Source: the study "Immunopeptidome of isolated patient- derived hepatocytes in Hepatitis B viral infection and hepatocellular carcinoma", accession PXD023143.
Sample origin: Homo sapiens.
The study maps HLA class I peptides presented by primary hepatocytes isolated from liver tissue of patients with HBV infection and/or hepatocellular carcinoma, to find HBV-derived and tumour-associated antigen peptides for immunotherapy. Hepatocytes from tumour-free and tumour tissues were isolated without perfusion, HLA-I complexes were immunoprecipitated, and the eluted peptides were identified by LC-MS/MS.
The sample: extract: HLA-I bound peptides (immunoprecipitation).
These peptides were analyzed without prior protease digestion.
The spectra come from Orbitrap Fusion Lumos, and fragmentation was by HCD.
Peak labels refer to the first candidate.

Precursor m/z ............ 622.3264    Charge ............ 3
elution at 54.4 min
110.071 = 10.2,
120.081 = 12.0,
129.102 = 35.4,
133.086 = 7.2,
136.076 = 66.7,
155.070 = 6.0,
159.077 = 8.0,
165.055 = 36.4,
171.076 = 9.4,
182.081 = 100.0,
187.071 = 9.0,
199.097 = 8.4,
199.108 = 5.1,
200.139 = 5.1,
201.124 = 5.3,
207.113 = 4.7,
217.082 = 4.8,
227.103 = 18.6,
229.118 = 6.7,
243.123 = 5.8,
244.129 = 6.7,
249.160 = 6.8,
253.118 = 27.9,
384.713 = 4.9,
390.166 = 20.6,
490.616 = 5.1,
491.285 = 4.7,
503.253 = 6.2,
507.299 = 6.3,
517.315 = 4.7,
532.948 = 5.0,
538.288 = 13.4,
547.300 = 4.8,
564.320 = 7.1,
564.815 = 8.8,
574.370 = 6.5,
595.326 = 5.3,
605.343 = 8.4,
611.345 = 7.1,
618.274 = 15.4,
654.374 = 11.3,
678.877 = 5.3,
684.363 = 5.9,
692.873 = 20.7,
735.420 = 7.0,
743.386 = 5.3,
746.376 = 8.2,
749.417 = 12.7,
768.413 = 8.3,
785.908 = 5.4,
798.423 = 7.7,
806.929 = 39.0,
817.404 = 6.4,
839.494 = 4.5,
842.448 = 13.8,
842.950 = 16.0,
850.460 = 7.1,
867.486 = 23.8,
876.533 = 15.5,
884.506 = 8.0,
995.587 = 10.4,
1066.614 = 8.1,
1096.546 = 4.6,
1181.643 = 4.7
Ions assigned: {"y1": 182.081, "y2": 253.118, "b4": 517.315, "b5": 654.374, "b6": 768.413, "b6 2+": 384.713, "b7": 867.486, "b8": 995.587, "b10 2+": 611.345, "b11 2+": 692.873, "b12 2+": 749.417, "b13 2+": 806.929, "b14 2+": 842.448, "b7-NH3": 850.460, "b11-NH3 2+": 684.363, "b13-NH3 2+": 798.423, "a7": 839.494, "int DA-CO": 159.077, "int DA": 187.071, "int PE-CO": 199.108, "int LD-CO": 201.124, "int PE": 227.103, "int LD": 229.118, "int PEY": 390.166, "int PEYL": 503.253, "int PEYLD": 618.274, "imm. H": 110.071, "imm. F": 120.081, "imm. Y": 136.076, "b14 2+ iso1": 842.950}
Peptide matches:
1. KIQFHNVKPEYLDAY (confidence 0.99)
Calculated monoisotopic mass: 1863.9519 Da
Error: +2.9 ppm
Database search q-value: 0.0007
From protein: Protein NipSnap homolog 1 (NIPSNAP1, Q9BPW8)
Measured neutral mass: 1863.957 Da
Order not shown by the fragments: K1-F4, P9-E10